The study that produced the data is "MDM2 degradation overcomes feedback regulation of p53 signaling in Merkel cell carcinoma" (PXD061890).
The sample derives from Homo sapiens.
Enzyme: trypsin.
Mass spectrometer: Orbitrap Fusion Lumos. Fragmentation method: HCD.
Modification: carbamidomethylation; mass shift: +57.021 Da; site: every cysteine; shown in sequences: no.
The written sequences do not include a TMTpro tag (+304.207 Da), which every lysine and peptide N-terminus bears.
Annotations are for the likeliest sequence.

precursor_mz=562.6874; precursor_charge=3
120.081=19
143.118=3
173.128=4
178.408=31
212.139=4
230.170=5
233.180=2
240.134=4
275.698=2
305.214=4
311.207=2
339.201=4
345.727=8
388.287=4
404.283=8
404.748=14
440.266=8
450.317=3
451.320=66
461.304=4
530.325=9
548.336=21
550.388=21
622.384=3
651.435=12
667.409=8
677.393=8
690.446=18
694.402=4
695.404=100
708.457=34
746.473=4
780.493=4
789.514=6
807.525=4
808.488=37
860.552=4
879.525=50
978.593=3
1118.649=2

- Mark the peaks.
  695.40,b_4
451.32,y_1
879.53,b_6
808.49,b_5
708.46,y_4
550.39,y_2
548.34,b_3
120.08,imm(F)
690.45,y_4-H2O
651.44,y_3
530.33,b_3-H2O
345.73,y_4-H2O++
667.41,a_4
677.39,b_4-H2O
404.28,b_1
789.51,y_5-H2O
807.53,y_5
780.49,a_5
305.21,whole tag
461.30,b_2
860.55,y_6-H2O
978.59,b_7
1118.65,b_9-H2O
275.70,y_2++

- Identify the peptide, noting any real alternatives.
  VGSFLAVGTVK
Confidence: 0.99
Competing matches: none in contention

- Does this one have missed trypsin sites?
  Count: 0.

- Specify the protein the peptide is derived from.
  WD repeat-containing protein 19 (WDR19, Q8NEZ3), residues 108 to 118.